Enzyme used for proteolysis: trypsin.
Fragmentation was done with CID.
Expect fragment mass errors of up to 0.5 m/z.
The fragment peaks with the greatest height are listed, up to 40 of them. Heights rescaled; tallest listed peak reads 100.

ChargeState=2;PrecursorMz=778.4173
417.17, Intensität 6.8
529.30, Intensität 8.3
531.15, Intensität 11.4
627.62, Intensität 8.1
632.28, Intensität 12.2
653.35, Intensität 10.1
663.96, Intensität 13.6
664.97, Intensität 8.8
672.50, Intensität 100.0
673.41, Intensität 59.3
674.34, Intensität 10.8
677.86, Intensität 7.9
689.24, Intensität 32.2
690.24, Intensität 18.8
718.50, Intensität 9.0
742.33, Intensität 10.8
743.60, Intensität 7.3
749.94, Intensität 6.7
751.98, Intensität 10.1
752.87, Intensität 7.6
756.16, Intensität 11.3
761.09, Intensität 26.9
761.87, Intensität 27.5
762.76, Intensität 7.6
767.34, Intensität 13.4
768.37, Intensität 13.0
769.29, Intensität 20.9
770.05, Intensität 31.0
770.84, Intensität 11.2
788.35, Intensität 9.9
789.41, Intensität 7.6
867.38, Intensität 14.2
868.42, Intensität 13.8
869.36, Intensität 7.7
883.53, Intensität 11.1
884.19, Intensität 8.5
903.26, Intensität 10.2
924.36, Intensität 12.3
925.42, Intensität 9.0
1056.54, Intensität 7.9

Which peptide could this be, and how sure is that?
VLPVMLDVGTNNQR (firm, 99%)

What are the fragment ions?
417.17 y3, 531.15 y4, 632.28 y5, 653.35 b6, 672.50 y12++, 689.24 y6, 690.24 y6 isotope, 769.29 p-H2O++, 788.35 y7, 867.38 b8, 903.26 y8, 924.36 b9, 925.42 b9 isotope

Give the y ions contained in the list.
y3, y4, y5, y6, y7, y8 and y12.